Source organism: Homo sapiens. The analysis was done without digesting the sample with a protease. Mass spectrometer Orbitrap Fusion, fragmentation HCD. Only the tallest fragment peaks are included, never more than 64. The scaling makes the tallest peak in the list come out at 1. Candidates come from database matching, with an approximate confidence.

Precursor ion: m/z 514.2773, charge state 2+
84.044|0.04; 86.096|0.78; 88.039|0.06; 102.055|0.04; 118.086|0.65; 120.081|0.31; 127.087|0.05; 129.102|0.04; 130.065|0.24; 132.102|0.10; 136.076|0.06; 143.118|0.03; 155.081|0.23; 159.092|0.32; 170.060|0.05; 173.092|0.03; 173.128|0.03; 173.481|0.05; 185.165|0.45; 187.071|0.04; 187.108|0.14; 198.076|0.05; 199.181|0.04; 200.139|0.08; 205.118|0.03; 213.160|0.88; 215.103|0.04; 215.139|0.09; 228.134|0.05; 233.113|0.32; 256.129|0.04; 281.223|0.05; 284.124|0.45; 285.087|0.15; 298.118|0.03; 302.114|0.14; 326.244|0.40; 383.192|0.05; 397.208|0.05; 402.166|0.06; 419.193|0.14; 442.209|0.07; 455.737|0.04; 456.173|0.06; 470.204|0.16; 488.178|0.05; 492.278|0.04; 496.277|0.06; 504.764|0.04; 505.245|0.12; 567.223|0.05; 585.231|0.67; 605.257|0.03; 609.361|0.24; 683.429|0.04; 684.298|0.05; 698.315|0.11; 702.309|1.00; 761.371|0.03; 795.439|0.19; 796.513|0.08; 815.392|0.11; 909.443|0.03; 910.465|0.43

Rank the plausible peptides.
VLLPGEWDV
Match confidence: 99%

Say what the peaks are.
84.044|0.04 Imm-E-H2O; 86.096|0.78 Imm-L/I; 88.039|0.06 Imm-D; 102.055|0.04 Imm-E; 118.086|0.65 y_1+; 120.081|0.31 ?; 127.087|0.05 int PG-CO; 129.102|0.04 ?; 130.065|0.24 ?; 132.102|0.10 ?; 136.076|0.06 ?; 143.118|0.03 ?; 155.081|0.23 int PG; 159.092|0.32 Imm-W; 170.060|0.05 ?; 173.092|0.03 ?; 173.128|0.03 ?; 173.481|0.05 ?; 185.165|0.45 a_2+; 187.071|0.04 int GE; 187.108|0.14 ?; 198.076|0.05 ?; 199.181|0.04 ?; 200.139|0.08 ?; 205.118|0.03 ?; 213.160|0.88 b_2+; 215.103|0.04 y_2-H2O+; 215.139|0.09 ?; 228.134|0.05 ?; 233.113|0.32 y_2+; 256.129|0.04 ?; 281.223|0.05 ?; 284.124|0.45 int PGE; 285.087|0.15 ?; 298.118|0.03 ?; 302.114|0.14 int WD; 326.244|0.40 b_3+; 383.192|0.05 ?; 397.208|0.05 int LPGE; 402.166|0.06 ?; 419.193|0.14 y_3+; 442.209|0.07 ?; 455.737|0.04 ?; 456.173|0.06 ?; 470.204|0.16 int PGEW; 488.178|0.05 int GEWD; 492.278|0.04 ?; 496.277|0.06 ?; 504.764|0.04 ?; 505.245|0.12 ?; 567.223|0.05 ?; 585.231|0.67 int PGEWD; 605.257|0.03 y_5+; 609.361|0.24 b_6+; 683.429|0.04 ?; 684.298|0.05 y_6-H2O+; 698.315|0.11 ?; 702.309|1.00 y_6+; 761.371|0.03 ?; 795.439|0.19 b_7+; 796.513|0.08 ?; 815.392|0.11 y_7+; 909.443|0.03 ?; 910.465|0.43 b_8+

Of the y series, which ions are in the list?
y1, y2, y3, y5, y6 and y7.

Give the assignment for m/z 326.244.
Ion: b_3+. m/z: 326.244. Corresponds to the first 3 residues (VLL), charge 1+.